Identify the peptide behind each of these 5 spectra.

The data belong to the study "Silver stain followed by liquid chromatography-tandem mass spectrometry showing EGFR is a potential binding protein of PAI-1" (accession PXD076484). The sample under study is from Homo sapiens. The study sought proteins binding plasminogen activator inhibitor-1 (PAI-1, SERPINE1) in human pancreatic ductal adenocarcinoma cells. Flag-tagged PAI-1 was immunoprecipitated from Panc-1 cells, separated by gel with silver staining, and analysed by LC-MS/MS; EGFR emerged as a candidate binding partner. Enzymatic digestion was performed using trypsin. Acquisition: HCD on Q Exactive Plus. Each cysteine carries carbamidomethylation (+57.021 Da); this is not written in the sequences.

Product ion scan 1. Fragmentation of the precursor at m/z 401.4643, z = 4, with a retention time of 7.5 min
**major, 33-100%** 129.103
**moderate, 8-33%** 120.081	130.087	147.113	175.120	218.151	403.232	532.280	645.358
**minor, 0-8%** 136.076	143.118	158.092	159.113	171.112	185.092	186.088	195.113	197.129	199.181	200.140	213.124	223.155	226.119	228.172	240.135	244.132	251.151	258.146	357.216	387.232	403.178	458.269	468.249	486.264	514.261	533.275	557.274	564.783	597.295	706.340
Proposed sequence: VKETQEDKLEGGAAK
How sure: 0.99
Fragment annotation: 129.103 -> y1-H2O, 130.087 -> y1-NH3, 147.113 -> y1, 186.088 -> internal GGA, 200.140 -> y2-H2O, 218.151 -> y2, 228.172 -> b2, 357.216 -> b3, 387.232 -> y8(2+), 403.232 -> y5, 458.269 -> b4, 514.261 -> y6-H2O, 532.280 -> y6, 564.783 -> y11-NH3(2+), 645.358 -> y7

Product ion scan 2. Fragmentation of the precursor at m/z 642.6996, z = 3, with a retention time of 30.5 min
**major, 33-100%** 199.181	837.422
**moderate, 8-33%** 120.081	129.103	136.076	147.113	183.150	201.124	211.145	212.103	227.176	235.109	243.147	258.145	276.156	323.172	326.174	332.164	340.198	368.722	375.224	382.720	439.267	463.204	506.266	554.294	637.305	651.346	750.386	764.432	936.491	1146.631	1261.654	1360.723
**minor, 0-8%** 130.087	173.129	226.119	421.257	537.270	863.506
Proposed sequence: ILPNKVDPLVSLMMVEK
How sure: 0.99
Fragment annotation: 129.103 -> y1-H2O, 130.087 -> y1-NH3, 147.113 -> y1, 173.129 -> internal SL-CO, 183.150 -> internal LP-CO, 199.181 -> a2, 201.124 -> internal SL, 211.145 -> internal LP, 212.103 -> internal PN, 227.176 -> b2, 243.147 -> internal NK, 258.145 -> y2-H2O, 276.156 -> y2, 326.174 -> internal DPL, 332.164 -> internal SLM, 340.198 -> internal PNK, 375.224 -> y3, 439.267 -> internal PNKV, 463.204 -> internal SLMM, 506.266 -> y4, 554.294 -> internal PNKVD, 637.305 -> y5, 651.346 -> internal PNKVDP, 750.386 -> y6, 837.422 -> y7, 936.491 -> y8, 1146.631 -> y10, 1261.654 -> y11, 1360.723 -> y12

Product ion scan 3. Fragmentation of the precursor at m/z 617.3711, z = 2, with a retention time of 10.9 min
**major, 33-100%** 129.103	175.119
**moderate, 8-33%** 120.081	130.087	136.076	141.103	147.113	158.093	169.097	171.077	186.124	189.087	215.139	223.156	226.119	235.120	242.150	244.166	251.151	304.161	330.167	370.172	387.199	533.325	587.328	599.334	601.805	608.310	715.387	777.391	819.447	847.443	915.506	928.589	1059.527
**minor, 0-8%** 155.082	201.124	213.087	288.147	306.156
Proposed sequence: APHLQLIEGKK
How sure: 0.90
Fragment annotation: 129.103 -> y1-H2O, 130.087 -> y1-NH3, 141.103 -> a2, 147.113 -> y1, 169.097 -> b2, 288.147 -> b3-H2O, 306.156 -> b3, 533.325 -> y9(2+), 928.589 -> y8

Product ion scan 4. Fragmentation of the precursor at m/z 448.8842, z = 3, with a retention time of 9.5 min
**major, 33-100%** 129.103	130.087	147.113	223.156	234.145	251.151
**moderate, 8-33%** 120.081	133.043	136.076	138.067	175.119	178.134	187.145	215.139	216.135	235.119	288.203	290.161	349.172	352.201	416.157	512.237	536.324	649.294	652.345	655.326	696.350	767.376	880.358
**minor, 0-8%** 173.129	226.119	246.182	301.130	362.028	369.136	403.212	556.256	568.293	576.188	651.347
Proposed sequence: HLTLACHYDSK
How sure: 0.99
Fragment annotation: 129.103 -> y1-H2O, 130.087 -> y1-NH3, 133.043 -> C(cam) immonium, 136.076 -> Y immonium, 147.113 -> y1, 187.145 -> internal LT-CO, 215.139 -> internal LT, 216.135 -> y2-H2O, 223.156 -> a2, 234.145 -> y2, 251.151 -> b2, 301.130 -> internal HY, 349.172 -> y3, 352.201 -> b3, 369.136 -> internal ACH, 416.157 -> internal HYD, 512.237 -> y4, 536.324 -> b5, 556.256 -> b9(2+), 576.188 -> internal CHYD, 649.294 -> y5, 696.350 -> b6, 880.358 -> y7

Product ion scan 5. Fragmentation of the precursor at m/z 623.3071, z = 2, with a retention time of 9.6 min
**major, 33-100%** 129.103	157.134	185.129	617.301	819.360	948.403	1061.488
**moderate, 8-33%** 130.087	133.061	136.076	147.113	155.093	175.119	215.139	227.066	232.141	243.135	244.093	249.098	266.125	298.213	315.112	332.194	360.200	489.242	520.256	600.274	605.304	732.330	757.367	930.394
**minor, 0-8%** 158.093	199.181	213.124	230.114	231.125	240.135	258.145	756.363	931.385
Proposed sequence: AIIESDQEQGR
How sure: 0.99
Fragment annotation: 157.134 -> a2, 158.093 -> y1-NH3, 175.119 -> y1, 185.129 -> b2, 215.139 -> internal IE-CO, 232.141 -> y2, 243.135 -> internal IE, 244.093 -> internal DQ, 298.213 -> b3, 360.200 -> y3, 489.242 -> y4, 600.274 -> y5-NH3, 617.301 -> y5, 732.330 -> y6, 757.367 -> b7, 819.360 -> y7, 930.394 -> y8-H2O, 931.385 -> y8-NH3, 948.403 -> y8, 1061.488 -> y9